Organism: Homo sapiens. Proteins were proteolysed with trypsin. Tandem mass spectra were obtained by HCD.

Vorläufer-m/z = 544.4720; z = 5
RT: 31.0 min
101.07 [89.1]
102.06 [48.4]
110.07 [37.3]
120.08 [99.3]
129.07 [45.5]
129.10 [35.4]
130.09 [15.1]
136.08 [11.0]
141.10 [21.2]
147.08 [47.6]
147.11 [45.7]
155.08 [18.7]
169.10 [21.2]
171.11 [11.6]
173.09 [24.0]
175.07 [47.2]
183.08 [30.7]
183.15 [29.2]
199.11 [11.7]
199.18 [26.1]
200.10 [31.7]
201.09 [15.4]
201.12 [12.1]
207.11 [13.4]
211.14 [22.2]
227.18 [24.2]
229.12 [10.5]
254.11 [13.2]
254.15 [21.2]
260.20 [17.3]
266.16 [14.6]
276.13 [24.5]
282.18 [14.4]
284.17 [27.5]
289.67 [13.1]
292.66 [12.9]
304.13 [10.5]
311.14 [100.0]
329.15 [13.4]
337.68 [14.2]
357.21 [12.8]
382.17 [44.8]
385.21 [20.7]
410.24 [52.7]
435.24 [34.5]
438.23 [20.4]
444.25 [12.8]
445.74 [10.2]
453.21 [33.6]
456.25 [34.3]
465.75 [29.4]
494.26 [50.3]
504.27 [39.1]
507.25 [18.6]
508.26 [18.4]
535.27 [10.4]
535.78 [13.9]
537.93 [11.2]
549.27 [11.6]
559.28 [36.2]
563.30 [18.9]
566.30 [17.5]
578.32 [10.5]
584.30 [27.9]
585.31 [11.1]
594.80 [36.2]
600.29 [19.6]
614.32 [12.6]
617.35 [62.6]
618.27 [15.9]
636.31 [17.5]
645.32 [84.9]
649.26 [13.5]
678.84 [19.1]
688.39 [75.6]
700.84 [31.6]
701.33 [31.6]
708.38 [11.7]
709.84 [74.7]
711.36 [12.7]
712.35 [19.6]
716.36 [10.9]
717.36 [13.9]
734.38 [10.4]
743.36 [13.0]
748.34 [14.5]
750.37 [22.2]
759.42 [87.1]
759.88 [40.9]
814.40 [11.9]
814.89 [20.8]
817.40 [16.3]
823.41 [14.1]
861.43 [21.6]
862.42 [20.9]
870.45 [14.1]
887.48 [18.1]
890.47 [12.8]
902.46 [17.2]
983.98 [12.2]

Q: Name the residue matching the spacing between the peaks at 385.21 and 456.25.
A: That is a gap of 71.04, so it matches alanine (A) (residue mass 71.04).

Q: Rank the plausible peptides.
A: SSPIAQPASSFQVETASQGHSISHHK 0.99

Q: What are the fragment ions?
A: 101.07 imm Q | 102.06 imm E | 110.07 imm H | 120.08 imm F | 129.10 y1-H2O | 130.09 y1-NH3 | 147.08 a2 | 147.11 y1 | 175.07 b2 | 254.11 b3-H2O | 266.16 y2-H2O | 282.18 PIA internal | 284.17 y2 | 357.21 a4 | 385.21 b4 | 410.24 PIAQ internal | 438.23 b5-H2O | 456.25 b5 | 507.25 y9-NH3²⁺ | 508.26 y4 | 559.28 y10²⁺ | 566.30 b6-H2O | 584.30 b6 | 594.80 y11²⁺ | 636.31 y12-H2O²⁺ | 645.32 y12²⁺ | 700.84 y13-H2O²⁺ | 701.33 y13-NH3²⁺ | 708.38 y6 | 709.84 y13²⁺ | 712.35 y20³⁺ | 734.38 b8-H2O | 750.37 y14-H2O²⁺ | 814.40 y15-H2O²⁺ | 814.89 y15-NH3²⁺ | 823.41 y15²⁺ | 902.46 y8 | 983.98 y18²⁺

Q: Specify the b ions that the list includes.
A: b2, b4, b5 and b6.

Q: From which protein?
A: 5'-3' exoribonuclease 1 (XRN1, Q8IZH2), residues 1656 to 1681.

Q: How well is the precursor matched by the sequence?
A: The m/z calculates to 544.4704, so the error is +2.9 ppm.